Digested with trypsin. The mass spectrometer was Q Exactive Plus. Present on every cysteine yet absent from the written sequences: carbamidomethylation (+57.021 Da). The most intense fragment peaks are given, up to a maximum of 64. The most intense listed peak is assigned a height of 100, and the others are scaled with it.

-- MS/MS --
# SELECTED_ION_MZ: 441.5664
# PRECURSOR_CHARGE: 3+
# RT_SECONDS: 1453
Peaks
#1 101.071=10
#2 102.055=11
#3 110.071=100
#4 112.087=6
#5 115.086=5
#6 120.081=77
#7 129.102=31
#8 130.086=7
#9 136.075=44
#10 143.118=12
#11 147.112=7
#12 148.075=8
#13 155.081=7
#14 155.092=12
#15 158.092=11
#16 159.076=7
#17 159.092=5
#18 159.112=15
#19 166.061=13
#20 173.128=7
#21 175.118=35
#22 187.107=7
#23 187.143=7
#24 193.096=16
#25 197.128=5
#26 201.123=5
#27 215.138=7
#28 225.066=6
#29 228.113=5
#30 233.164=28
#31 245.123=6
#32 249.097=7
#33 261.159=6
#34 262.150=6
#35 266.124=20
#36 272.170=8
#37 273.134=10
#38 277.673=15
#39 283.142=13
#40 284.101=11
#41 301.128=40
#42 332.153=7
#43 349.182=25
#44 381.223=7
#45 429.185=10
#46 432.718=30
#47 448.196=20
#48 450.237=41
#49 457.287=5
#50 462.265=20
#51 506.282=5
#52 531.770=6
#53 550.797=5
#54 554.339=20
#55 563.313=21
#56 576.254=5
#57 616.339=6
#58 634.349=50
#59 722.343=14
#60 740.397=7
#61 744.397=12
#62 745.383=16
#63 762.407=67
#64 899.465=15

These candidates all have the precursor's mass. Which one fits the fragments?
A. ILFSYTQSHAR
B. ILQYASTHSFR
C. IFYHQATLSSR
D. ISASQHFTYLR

Select C (IFYHQATLSSR). Matched b and y ions stand at 1 for A, 1 for B, 11 for C and 2 for D.

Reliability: secure
What each peak is: y1 (175.118), y2 (262.150), y3 (349.182), y4 (462.265), y5 (563.313), y6 (634.349), y7 (762.407), y8 (899.465), y8^2 (450.237), y9^2 (531.770), b2 (261.159), y1-17 (158.092), y2-17 (245.123), y3-17 (332.153), y6-18 (616.339), y7-18 (744.397), y7-17 (745.383), a2 (233.164), internal LS-28 (173.128), internal TL-28 (187.143), internal TL-18 (197.128), internal LS (201.123), internal TL (215.138), internal HQ (266.124), internal YH-28 (273.134), internal YH (301.128), internal YHQ (429.185), internal FYH (448.196), internal FYHQ (576.254), Imm-Q (101.071), Imm-H (110.071), Imm-R-17 (112.087), Imm-F (120.081), Imm-Y (136.075)